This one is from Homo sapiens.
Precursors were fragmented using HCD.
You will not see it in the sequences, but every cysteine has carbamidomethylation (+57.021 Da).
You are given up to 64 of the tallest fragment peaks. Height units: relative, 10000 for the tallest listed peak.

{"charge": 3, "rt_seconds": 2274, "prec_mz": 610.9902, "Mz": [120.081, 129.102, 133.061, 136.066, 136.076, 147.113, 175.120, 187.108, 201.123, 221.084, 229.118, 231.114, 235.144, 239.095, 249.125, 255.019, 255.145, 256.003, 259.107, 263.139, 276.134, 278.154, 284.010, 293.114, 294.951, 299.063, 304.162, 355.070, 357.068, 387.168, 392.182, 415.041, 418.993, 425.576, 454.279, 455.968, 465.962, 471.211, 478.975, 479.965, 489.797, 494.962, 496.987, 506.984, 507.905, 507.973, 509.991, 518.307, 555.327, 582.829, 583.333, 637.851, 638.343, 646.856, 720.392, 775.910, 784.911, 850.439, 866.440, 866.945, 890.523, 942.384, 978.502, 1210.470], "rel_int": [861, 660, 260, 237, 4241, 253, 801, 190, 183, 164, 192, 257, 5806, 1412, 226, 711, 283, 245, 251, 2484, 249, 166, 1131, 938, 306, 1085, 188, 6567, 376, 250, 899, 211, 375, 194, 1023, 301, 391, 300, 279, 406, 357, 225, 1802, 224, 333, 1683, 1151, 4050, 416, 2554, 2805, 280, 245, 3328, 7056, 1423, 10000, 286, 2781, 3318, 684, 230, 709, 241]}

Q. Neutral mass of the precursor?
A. The value is 1829.949 Da, the product of (m/z − 1.00728) and 3.

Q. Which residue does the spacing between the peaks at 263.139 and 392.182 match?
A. The interval measures 129.043 and matches glutamate (E), residue mass 129.043.

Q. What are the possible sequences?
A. VYEFQEGAPVRPVSPR [0.99]

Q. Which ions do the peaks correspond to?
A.
| m/z | ion |
|---|---|
| 784.911 | y14 2+ |
| 720.392 | y13 2+ |
| 235.144 | a2 |
| 136.076 | imm. Y |
| 518.307 | y10 2+ |
| 646.856 | y12 2+ |
| 866.945 | y15 2+ 13C |
| 583.333 | y11 2+ 13C |
| 866.440 | y15 2+ |
| 582.829 | y11 2+ |
| 263.139 | b2 |
| 775.910 | y14-H2O 2+ |
| 454.279 | y8 2+ |
| 293.114 | internal-YE |
| 392.182 | b3 |
| 120.081 | imm. F |
| 175.120 | y1 |
| 890.523 | y8-NH3 |
| 555.327 | y5 |
| 489.797 | y9 2+ |
| 255.145 | y2-NH3 |
| 637.851 | y12-H2O 2+ |
| 276.134 | internal-FQ |
| 638.343 | y12-NH3 2+ |
| 187.108 | internal-VS |

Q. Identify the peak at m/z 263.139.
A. Peak m/z 263.139 -> b2: the first 2 residues (VY), charge 1+.

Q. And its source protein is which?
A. DDB1- and CUL4-associated factor 10 (DCAF10, Q5QP82), residues 441 to 456.

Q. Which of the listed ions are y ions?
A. y1, y5, y8, y9, y10, y11, y12, y13, y14 and y15.